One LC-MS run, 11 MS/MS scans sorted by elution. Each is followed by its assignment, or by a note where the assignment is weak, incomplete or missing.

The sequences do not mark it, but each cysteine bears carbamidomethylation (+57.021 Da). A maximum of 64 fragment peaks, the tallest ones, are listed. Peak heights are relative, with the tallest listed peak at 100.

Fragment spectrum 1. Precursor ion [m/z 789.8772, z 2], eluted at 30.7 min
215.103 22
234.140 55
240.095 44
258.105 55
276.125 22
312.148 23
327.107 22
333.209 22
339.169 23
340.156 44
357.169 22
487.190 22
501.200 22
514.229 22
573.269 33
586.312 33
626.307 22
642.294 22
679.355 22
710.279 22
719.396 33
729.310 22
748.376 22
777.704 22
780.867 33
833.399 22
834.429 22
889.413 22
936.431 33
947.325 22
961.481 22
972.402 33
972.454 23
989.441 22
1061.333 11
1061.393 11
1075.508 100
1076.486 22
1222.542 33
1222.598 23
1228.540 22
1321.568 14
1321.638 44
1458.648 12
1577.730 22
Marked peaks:
240.095	b2-H2O
258.105	b2
333.209	y3
339.169	b3-H2O
340.156	b3-NH3
729.310	b6-NH3
780.867	parent-H2O^2
833.399	y7
972.402	b8-NH3
989.441	b8
1075.508	y9
1228.540	b10-H2O
1321.638	y11
Match: QEVFNQNEQEVSK
Confidence in the match: 90%
Modifications: none; Mass error: +4.9 ppm; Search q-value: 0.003

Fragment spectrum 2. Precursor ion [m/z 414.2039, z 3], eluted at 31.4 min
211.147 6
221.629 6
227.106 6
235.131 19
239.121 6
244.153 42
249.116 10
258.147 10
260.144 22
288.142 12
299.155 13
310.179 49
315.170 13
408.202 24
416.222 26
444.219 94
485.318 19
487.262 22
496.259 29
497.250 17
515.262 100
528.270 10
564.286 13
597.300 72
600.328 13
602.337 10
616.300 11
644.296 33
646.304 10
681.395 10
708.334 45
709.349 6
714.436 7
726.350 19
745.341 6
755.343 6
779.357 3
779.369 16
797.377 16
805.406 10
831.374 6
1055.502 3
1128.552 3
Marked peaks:
299.155	y4^2
310.179	y2
408.202	parent-H2O^3
416.222	a4
444.219	b4
487.262	a5
496.259	y3
497.250	b5-H2O
515.262	b5
597.300	y4
616.300	a6
644.296	b6
708.334	y5-H2O
726.350	y5
745.341	b7
779.369	y6-H2O
797.377	y6
Match: SRAEAETWYK
Confidence in the match: 99%
Modifications: none; Mass error: +1.2 ppm; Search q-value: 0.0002

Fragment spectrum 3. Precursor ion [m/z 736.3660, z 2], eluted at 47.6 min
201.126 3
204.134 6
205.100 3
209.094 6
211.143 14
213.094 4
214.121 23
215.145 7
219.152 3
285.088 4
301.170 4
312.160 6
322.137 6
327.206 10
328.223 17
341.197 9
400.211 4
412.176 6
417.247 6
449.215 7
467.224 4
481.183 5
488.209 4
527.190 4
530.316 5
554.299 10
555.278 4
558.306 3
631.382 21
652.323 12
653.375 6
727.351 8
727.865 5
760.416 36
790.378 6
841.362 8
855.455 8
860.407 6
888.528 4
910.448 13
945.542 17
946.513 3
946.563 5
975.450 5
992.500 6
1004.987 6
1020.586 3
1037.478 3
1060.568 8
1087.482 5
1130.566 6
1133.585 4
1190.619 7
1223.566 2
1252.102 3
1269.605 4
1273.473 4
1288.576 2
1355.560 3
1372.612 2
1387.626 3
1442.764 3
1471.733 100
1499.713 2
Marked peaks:
328.223	int TII
412.176	b7-H2O^2
417.247	y3
527.190	b4
631.382	y5
727.351	parent-H2O^2
760.416	y6
841.362	b7
888.528	y7
945.542	y8
1037.478	b9-H2O
1060.568	y9
1471.733	parent
Match: (pyro)-QNWDGKETIIER
Confidence in the match: 99%
Modifications: cyclisation to pyroglutamate on the N-terminus; Mass error: +4.8 ppm; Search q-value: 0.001

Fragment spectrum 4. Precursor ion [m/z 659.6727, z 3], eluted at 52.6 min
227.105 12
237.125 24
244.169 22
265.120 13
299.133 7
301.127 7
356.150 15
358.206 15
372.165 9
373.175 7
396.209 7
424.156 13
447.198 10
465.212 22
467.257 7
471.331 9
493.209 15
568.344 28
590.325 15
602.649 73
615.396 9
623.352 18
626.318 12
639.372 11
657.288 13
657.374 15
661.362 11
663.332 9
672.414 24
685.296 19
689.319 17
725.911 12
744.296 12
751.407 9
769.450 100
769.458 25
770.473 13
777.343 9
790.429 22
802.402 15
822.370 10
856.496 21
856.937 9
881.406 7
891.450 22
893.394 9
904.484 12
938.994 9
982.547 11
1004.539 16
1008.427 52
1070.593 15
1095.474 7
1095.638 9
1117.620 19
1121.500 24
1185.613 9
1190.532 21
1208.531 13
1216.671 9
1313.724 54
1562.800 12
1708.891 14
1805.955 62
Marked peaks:
237.125	a2
265.120	b2
299.133	int PGSG
372.165	int FSH
447.198	b7^2
471.331	y4
672.414	y7
769.458	y8
822.370	b6
856.496	y9
856.937	y16^2
893.394	b7
1008.427	b8
1121.500	b9
1190.532	b10-H2O
1208.531	b10
Match: TYFSHWADLSPGSGPVKK
Confidence in the match: 90%
Modifications: none; Mass error: +8.6 ppm; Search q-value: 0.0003

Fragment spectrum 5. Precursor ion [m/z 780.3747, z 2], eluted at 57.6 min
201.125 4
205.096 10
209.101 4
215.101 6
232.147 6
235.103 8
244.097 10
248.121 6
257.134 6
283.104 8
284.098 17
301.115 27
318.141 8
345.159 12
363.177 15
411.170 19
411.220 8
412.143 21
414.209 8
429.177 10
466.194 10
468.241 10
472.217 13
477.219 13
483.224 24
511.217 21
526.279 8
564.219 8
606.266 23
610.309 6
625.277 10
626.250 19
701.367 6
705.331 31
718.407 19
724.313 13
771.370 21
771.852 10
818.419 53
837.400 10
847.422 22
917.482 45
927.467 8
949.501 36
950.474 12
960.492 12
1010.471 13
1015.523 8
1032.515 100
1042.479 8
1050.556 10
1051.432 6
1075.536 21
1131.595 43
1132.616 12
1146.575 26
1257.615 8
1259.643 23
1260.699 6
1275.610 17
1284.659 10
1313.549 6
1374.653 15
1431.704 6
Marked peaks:
215.101	int VD
283.104	b3-H2O
301.115	b3
363.177	y3
411.170	b4-H2O
412.143	b4-NH3
429.177	b4
477.219	y4
511.217	b5-NH3
606.266	y5
626.250	b6-NH3
705.331	y6
724.313	b7-H2O
771.370	parent-H2O^2
771.852	parent-NH3^2
818.419	y7
837.400	b8-H2O
917.482	y8
1032.515	y9
1131.595	y10
1259.643	y11
1374.653	y12
1431.704	y13
Match: QGDQVDVLVENMGR
Confidence in the match: 99%
Modifications: none; Mass error: -3.9 ppm; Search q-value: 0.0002

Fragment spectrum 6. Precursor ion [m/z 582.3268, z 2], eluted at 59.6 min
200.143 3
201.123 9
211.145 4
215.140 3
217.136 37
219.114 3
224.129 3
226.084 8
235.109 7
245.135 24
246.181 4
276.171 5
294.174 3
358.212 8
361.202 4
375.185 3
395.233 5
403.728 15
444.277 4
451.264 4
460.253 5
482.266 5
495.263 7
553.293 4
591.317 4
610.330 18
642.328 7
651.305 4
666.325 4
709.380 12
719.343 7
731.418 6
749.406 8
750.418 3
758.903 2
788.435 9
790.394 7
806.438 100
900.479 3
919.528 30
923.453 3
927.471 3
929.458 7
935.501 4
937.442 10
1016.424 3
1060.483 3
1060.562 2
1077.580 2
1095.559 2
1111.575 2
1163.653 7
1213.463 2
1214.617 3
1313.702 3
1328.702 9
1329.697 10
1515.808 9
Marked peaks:
217.136	a2
245.135	b2
358.212	b3
460.253	y8^2
495.263	b9^2
642.328	y6-NH3
790.394	b7
806.438	y7
919.528	y8
Match: MLLFGNNAKR
Confidence in the match: 60%
Next best: something else - 40%

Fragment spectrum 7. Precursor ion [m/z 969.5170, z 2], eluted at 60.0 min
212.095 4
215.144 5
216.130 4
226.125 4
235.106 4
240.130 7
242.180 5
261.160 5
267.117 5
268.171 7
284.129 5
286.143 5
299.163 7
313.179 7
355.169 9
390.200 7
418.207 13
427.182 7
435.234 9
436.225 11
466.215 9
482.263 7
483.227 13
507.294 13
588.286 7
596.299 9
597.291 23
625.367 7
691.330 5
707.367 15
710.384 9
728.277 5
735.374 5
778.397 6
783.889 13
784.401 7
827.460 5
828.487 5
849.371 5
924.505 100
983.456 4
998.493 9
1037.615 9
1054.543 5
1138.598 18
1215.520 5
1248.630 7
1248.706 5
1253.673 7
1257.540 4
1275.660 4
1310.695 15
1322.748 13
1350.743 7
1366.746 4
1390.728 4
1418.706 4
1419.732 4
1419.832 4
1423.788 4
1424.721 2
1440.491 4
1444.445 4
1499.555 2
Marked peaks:
507.294	int PPLQA
827.460	y8
924.505	y9
1037.615	y10
1253.673	y12
1310.695	y13
1423.788	y14
Match: AQVDTLGSELPPLQAAEAK
Confidence in the match: 90%
Modifications: none; Mass error: +4.6 ppm; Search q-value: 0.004

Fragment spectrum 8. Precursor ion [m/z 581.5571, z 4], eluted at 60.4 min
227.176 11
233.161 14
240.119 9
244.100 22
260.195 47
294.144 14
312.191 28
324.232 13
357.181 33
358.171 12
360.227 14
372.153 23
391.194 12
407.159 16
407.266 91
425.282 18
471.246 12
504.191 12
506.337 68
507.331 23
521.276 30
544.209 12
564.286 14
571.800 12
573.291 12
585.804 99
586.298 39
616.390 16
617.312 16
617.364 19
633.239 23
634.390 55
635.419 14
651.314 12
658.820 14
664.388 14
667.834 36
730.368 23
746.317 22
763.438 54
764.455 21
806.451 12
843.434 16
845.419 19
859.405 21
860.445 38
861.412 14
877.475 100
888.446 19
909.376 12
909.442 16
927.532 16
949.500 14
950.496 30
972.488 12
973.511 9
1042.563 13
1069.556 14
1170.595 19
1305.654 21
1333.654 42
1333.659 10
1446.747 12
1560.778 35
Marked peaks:
227.176	int IL
260.195	y2
312.191	b3
360.227	int VFL
372.153	int NEQ
407.159	int NEY
407.266	y3
425.282	b4
506.337	y4
521.276	b9^2
585.804	b10^2
617.364	y5-NH3
634.390	y5
658.820	b11-NH3^2
763.438	y6
845.419	b14^2
860.445	y7-NH3
877.475	y7
909.442	b15^2
1170.595	b10
1305.654	a11
1333.654	b11
1446.747	b12
1560.778	b13
Match: TPILLHDHNEYLNEQVFLK
Confidence in the match: 99%
Modifications: none; Mass error: -0.7 ppm; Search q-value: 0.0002

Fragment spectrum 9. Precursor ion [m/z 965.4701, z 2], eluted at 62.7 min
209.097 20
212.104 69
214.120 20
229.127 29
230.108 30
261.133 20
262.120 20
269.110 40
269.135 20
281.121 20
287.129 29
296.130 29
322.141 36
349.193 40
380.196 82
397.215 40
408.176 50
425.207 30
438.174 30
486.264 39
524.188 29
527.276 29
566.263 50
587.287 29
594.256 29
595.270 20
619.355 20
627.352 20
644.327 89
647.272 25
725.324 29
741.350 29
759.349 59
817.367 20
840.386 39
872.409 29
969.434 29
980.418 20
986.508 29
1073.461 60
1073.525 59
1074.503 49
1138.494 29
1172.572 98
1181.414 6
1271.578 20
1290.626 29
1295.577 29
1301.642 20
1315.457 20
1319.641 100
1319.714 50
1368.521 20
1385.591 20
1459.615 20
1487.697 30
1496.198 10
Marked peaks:
212.104	b3
349.193	y3
425.207	b5
587.287	y5
594.256	b6-NH3
644.327	y6
741.350	b7-NH3
759.349	y7
969.434	y9-NH3
1073.525	y10
1172.572	y11
1301.642	y12-H2O
1319.641	y12
1487.697	y13-H2O
Match: GGPNVWFVSNIDGTHMAK
Confidence in the match: 99%
Modifications: none; Mass error: +2.8 ppm; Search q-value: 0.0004

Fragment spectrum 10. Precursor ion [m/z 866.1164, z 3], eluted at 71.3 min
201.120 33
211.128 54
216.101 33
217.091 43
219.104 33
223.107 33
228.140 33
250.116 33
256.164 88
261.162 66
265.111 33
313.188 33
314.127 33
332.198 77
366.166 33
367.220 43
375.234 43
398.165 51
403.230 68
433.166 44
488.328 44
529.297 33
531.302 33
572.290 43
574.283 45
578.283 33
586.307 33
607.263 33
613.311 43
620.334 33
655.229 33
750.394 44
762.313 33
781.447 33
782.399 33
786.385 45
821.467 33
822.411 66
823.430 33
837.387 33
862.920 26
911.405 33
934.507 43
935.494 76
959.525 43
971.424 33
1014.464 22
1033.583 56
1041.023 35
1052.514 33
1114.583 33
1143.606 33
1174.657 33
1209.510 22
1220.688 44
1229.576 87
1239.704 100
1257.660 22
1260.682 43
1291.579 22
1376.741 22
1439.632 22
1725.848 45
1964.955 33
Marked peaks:
256.164	b3
375.234	a4
403.230	b4
750.394	y6
862.920	y15^2
934.507	y8
1033.583	y9
1041.023	y18^2
1260.682	y11
1964.955	y17-NH3
Match: ALAFLVQEGYEDNIVIAHDIHTK
Confidence in the match: 90%
Modifications: none; Mass error: -2.3 ppm; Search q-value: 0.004

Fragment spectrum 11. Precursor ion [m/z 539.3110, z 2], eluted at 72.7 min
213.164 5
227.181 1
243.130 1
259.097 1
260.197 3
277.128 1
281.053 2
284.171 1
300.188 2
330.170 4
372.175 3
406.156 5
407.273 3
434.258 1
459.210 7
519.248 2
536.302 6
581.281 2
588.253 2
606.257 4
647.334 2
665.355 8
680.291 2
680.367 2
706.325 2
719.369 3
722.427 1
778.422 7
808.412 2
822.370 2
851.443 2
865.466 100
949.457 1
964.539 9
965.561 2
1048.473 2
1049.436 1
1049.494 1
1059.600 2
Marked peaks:
213.164	b2
260.197	y2
300.188	b3
372.175	int LEE
407.273	y3
459.210	int SLEE
519.248	int LEEF
536.302	y4
647.334	y5-H2O
665.355	y5
778.422	y6
865.466	y7
964.539	y8
Match: LVSLEEFLK
Confidence in the match: 99%
Modifications: none; Mass error: -4.0 ppm; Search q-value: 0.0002

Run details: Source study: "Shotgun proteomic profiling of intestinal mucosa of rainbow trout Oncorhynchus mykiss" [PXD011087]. Species sampled: Oncorhynchus mykiss. Experimental condition: material: posterior intestinal mucosa; treatment: Yersinia ruckeri biotype 2 (A7959-11) bath exposure; time: 3 days post exposure; extract: FASP tryptic digest. Peptides were generated by digestion with trypsin. MS used: TripleTOF 5600.